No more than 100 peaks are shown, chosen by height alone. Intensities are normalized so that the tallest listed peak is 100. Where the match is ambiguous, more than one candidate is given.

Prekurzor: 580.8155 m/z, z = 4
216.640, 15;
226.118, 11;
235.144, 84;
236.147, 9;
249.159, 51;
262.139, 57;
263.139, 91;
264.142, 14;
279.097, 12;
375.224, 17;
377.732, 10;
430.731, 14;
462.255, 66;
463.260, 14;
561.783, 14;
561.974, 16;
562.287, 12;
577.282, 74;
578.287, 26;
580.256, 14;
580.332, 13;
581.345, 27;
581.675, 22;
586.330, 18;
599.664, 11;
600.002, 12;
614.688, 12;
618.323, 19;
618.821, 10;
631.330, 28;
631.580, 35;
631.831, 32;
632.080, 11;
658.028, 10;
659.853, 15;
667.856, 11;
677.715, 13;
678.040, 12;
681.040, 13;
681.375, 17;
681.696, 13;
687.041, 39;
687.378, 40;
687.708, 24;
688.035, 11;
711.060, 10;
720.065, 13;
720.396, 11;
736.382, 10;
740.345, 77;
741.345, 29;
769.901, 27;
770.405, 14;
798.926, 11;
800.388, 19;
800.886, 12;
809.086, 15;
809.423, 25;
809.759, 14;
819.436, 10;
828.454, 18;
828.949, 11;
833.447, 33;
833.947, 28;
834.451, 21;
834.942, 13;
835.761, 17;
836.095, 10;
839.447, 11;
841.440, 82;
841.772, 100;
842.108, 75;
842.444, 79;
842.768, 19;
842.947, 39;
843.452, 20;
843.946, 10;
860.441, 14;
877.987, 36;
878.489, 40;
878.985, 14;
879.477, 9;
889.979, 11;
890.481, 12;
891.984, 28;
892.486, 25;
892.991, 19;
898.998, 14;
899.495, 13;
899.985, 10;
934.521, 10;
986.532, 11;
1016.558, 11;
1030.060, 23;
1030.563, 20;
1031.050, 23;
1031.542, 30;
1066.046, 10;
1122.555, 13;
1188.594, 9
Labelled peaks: 769.901 y15++, 618.323 y12++, 586.330 b5, 430.731 y9++, 770.405 y15++ isotope, 561.783 y11++, 1122.555 y11, 562.287 y11++ isotope, 986.532 b9, 667.856 y13++, 618.821 y12++ isotope, 736.382 y21+++, 819.436 y16++
Best match: LTSRQPVGFVIFDSRAGAEAAK (confidence 0.90)
Modifications: none | Formula: C103H166N30O31 | Mass error: -0.3 ppm | Matched intensity: 8% | Stretches of unproven order: T2-Q5, G8-F9, F12-D13, S14-K22

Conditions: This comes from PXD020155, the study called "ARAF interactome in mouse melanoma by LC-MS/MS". Organism(s): Mus musculus. Sample conditions: strain: NRAS-mutated mouse melanoma cells; material: cultured melanoma cells; medium: HAM F-12 with 10% fetal bovine serum; extract: anti-ARAF immunoprecipitation, on-bead tryptic digest. Proteolysis was carried out with trypsin. Instrument: Q Exactive HF-X; fragmentation: HCD.